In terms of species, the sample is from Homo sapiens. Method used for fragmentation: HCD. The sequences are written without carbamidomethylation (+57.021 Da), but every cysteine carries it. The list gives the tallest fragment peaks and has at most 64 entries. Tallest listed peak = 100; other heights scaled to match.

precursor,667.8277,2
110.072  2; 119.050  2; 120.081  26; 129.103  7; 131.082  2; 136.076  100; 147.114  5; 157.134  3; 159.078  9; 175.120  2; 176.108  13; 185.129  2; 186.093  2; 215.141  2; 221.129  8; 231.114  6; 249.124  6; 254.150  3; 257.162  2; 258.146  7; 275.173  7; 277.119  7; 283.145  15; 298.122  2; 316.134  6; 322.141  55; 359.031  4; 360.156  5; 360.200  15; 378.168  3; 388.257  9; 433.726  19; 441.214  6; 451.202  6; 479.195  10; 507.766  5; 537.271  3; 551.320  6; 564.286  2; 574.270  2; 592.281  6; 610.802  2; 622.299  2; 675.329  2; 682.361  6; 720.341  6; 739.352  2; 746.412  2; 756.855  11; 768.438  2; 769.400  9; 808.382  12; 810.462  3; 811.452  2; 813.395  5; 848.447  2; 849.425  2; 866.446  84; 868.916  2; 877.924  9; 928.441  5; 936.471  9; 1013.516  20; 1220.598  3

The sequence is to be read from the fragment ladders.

The neutral mass of the precursor (m/z 667.8277, 2+) is 1333.641 Da.

Series: y; read from: C-terminus; start: water plus a proton (19.018):
y1 147.114: +128.096 = K
y2 275.173: +128.059 = Q
y3 388.257: +113.084 = L/I
y4 551.320: +163.063 = Y
y5 682.361: +131.041 = M
y6 769.400: +87.039 = S
y7 866.446: +97.046 = P
y8 1013.516: +147.070 = F
Last y ion to MH+: 321.13 = an open gap

From a start of one proton (1.007), the b ions read from the N-terminal end:
b2 159.078: +158.071 = maybe A + S, or G + T; order not shown
b3 322.141: +163.063 = Y

From these steps alone: [158.071]YFPSMYLQK. L stands for leucine or isoleucine, which have the same mass.

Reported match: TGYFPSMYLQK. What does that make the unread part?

158.071: TG, 158.069 by calculation
Calculated mass 1333.638 Da; observed 1333.641 Da.

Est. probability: 0.99
Peak labels: 120.081 = Imm-F, 129.103 = y1-18, 131.082 = a2, 136.076 = Imm-Y, 147.114 = y1, 159.078 = b2, 257.162 = y2-18, 258.146 = y2-17, 275.173 = y2, 298.122 = internal PSM-18, 316.134 = internal PSM, 322.141 = b3, 388.257 = y3, 433.726 = y7(2+), 451.202 = b4-18, 479.195 = internal PSMY, 551.320 = y4, 592.281 = internal PSMYL, 682.361 = y5, 720.341 = internal PSMYLQ, 769.400 = y6, 848.447 = y7-18, 849.425 = y7-17, 866.446 = y7, 1013.516 = y8